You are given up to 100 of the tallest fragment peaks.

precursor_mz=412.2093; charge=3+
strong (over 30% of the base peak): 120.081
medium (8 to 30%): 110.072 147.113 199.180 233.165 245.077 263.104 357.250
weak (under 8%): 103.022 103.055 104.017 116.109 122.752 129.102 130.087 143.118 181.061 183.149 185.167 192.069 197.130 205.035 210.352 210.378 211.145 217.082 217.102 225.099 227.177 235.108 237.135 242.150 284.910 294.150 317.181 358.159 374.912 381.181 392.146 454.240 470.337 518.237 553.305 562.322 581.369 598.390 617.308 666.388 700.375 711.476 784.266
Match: LFDEIVHSM[+15.9949]K, near certain
Modified residues: oxidation on M9
Formula: C55H87N13O17S
Theoretical neutral mass: 1233.6064 Da
Order taken from the database: L1-I5
Fragment assignments: {"120.081": "F immonium", "245.077": "int. DE", "233.165": "a(2)", "147.113": "y(1)", "110.072": "H immonium", "263.104": "int. FD", "129.102": "y(1)-H2O", "130.087": "y(1)-NH3", "235.108": "int. FD-CO", "392.146": "int. FDE", "217.082": "int. DE-CO", "381.181": "y(3)", "617.308": "y(5)", "454.240": "y(4)-CH4SO", "317.181": "y(3)-CH4SO", "518.237": "y(4)", "225.099": "int. HS", "358.159": "int. DEI", "237.135": "int. VH", "294.150": "y(2)"}

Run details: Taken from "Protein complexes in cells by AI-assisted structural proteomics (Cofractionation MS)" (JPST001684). The sample derives from Bacillus subtilis subsp. subtilis str. 168. Sample conditions: strain: 168. Protease: trypsin. Acquisition instrument: Q Exactive.